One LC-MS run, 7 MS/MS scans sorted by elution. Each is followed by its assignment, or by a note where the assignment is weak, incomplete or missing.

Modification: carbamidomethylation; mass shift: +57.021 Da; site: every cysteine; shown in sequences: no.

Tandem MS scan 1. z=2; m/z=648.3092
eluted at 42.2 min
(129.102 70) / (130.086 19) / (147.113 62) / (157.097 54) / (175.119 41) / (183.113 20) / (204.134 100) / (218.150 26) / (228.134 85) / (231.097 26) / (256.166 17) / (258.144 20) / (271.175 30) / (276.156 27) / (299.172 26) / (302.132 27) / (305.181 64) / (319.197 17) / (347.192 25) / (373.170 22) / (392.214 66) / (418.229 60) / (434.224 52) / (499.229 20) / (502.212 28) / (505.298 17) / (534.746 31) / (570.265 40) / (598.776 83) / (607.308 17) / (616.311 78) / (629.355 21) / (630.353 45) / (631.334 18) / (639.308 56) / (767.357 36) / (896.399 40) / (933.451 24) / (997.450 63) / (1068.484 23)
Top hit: VGAATETEM(ox)KDK [0.99]
PTMs: oxidation on M9
Calculated mass: 1294.6075 Da
Precursor mass error: -2.8 ppm
Matched intensity: 57%
Neutral mass: 1294.604 Da
Fragment ions: {"a2": 129.102, "y1-NH3": 130.086, "y1": 147.113, "b2": 157.097, "b3": 228.134, "internal TE": 231.097, "a4": 271.175, "b4": 299.172, "internal ATE": 302.132, "internal AATE": 373.170, "y8++": 499.229, "y9++": 534.746, "y10++": 570.265, "y11++": 598.776, "precursor-CH4SO++": 616.311, "precursor-H2O++": 639.308, "y6": 767.357, "y7": 896.399, "y8-CH4SO": 933.451, "y8": 997.450, "y9": 1068.484}

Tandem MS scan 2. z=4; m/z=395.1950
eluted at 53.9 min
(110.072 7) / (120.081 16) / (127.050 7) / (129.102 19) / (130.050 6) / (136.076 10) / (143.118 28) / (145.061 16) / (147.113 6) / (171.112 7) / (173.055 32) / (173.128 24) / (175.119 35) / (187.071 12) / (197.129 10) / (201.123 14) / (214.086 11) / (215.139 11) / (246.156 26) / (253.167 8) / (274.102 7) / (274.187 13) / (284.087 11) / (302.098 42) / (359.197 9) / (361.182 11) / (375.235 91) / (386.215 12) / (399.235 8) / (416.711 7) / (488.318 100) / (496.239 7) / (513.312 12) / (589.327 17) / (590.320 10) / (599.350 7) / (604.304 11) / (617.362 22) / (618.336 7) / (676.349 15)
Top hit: LREM(ox)EADLDKDAR [0.99]
PTMs: oxidation on M4
Calculated mass: 1576.7515 Da
Precursor mass error: -0.4 ppm
Matched intensity: 16%
Neutral mass: 1576.751 Da
Fragment ions: {"y1": 175.119, "y2": 246.156, "b2-NH3": 253.167, "y6++": 359.197, "y3": 361.182, "b3": 399.235, "y7++": 416.711, "y5": 604.304}

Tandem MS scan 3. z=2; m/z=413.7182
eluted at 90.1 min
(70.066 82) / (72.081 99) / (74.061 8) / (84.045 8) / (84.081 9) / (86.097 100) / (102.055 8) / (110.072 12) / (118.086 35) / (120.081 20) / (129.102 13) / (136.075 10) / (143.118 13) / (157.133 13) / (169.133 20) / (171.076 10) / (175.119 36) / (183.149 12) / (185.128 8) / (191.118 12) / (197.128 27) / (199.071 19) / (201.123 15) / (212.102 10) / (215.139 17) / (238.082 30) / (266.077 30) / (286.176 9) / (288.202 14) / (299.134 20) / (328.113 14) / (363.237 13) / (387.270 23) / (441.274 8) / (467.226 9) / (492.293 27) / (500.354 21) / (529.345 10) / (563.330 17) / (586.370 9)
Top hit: ELPNSPAV [0.75]; else anything else [0.25]
Neutral mass: 825.422 Da
Fragment ions: {"P immonium": 70.066, "V immonium": 72.081, "E-H2O immonium": 84.045, "L/I immonium": 86.097, "a1": 102.055, "y1": 118.086, "internal PN": 212.102, "a2": 215.139, "y3": 286.176, "internal PNS": 299.134, "internal PNSPA": 467.226}

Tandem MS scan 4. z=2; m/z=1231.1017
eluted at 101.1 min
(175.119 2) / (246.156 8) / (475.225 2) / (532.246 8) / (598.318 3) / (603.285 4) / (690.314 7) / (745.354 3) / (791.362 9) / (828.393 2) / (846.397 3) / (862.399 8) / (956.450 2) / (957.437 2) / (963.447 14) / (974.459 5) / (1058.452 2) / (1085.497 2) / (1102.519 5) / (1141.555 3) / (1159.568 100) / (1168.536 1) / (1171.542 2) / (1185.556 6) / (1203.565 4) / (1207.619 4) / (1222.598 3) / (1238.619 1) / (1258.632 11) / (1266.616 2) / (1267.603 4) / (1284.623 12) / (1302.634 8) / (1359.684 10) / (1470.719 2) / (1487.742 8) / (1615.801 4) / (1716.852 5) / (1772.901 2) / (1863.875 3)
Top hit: ILDQQM(ox)TQQTVPVTATSAGGGDAR [0.99]
PTMs: oxidation on M6
Calculated mass: 2460.1915 Da
Precursor mass error: -1.1 ppm
Matched intensity: 93%
Neutral mass: 2460.189 Da
Fragment ions: {"y1": 175.119, "y2": 246.156, "y5": 475.225, "y6": 532.246, "b5": 598.318, "y7": 603.285, "y8": 690.314, "b6": 745.354, "y9": 791.362, "b7-H2O": 828.393, "b7": 846.397, "y10": 862.399, "b8-H2O": 956.450, "b8-NH3": 957.437, "y11": 963.447, "b8": 974.459, "b9-NH3": 1085.497, "b9": 1102.519, "y13-H2O": 1141.555, "y13": 1159.568, "b10-H2O": 1185.556, "b10": 1203.565, "precursor-NH3++": 1222.598, "y14": 1258.632, "b11-H2O": 1284.623, "b11": 1302.634, "y15": 1359.684, "y16-NH3": 1470.719, "y16": 1487.742, "y17": 1615.801, "y18": 1716.852, "y19": 1863.875}

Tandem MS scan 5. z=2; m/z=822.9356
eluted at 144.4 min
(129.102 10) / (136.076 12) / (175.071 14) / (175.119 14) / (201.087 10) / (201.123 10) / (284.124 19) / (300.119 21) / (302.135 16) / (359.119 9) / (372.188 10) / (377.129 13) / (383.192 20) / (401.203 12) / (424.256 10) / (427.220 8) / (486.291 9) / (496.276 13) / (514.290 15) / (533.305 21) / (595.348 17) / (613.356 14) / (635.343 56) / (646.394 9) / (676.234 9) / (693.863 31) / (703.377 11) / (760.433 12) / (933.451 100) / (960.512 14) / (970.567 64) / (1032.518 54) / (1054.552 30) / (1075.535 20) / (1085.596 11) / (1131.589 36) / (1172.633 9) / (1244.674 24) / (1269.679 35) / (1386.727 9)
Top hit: AETVLVVPLTSDTDGK [0.90]
PTMs: none
Calculated mass: 1643.8618 Da
Precursor mass error: -3.1 ppm
Matched intensity: 46%
Neutral mass: 1643.857 Da
Fragment ions: {"y1-H2O": 129.102, "b2": 201.087, "internal TV": 201.123, "b3-H2O": 284.124, "b3": 302.135, "b4-H2O": 383.192, "b4": 401.203, "a5": 486.291, "b5-H2O": 496.276, "b5": 514.290, "b6-H2O": 595.348, "b6": 613.356, "y9": 933.451, "y10": 1032.518, "y11": 1131.589, "y12": 1244.674}
Probably mixed in: SSSDPSDPLNISLSAR (2+), giving b2 175.071, y1 175.119, b4 377.129, y5 533.305, y7 760.433, y9 970.567, y10 1085.596, y11 1172.633, y12 1269.679

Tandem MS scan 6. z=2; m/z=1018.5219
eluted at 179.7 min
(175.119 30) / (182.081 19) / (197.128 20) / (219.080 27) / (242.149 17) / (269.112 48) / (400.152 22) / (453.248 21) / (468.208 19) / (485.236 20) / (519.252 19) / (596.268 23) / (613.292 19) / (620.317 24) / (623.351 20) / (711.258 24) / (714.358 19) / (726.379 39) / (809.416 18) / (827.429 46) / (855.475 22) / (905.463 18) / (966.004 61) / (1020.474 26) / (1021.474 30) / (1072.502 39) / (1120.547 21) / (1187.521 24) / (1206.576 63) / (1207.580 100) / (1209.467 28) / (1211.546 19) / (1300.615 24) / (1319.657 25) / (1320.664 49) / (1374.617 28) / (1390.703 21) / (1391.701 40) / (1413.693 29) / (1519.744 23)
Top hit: APGGGIAVLLDGPQGVDGATDR [0.90]
PTMs: none
Calculated mass: 2035.0334 Da
Precursor mass error: -2.1 ppm
Matched intensity: 18%
Neutral mass: 2035.029 Da
Fragment ions: {"y1": 175.119, "b6": 453.248, "y5": 519.252, "b8": 623.351, "y11": 1072.502, "y12": 1187.521, "y13": 1300.615, "y14": 1413.693}

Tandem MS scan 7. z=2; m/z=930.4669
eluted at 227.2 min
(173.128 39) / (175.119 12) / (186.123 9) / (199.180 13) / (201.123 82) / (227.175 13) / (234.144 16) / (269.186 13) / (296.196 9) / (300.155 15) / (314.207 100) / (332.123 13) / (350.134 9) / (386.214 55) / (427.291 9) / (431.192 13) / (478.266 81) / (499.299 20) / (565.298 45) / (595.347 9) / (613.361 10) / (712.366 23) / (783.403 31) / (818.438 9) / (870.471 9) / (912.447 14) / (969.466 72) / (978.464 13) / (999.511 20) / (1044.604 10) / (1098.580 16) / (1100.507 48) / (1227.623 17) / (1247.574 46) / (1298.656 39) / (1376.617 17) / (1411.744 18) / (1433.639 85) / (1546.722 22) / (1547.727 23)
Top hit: FDSVIAEVEEELLPNR [0.90]
PTMs: none
Calculated mass: 1858.9313 Da
Precursor mass error: -6.5 ppm
Matched intensity: 23%
Neutral mass: 1858.919 Da
Fragment ions: {"y1": 175.119, "internal AEV": 300.155, "b3-H2O": 332.123, "b3": 350.134, "y3": 386.214, "b4-H2O": 431.192, "y4": 499.299, "y7": 870.471, "y8": 999.511, "y9": 1098.580, "y10": 1227.623, "y11": 1298.656, "y12": 1411.744}

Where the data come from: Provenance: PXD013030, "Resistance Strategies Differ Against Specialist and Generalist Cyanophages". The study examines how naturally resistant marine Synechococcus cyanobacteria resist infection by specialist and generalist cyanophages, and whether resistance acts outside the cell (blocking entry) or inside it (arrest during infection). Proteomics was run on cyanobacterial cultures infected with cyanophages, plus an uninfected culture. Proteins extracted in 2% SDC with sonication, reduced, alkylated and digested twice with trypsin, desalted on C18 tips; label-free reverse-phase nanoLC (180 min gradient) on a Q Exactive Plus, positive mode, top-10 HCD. Sample conditions: organism: Synechococcus; treatment: cyanophage infection. Enzyme used for proteolysis: trypsin. Precursor fragmentation: HCD.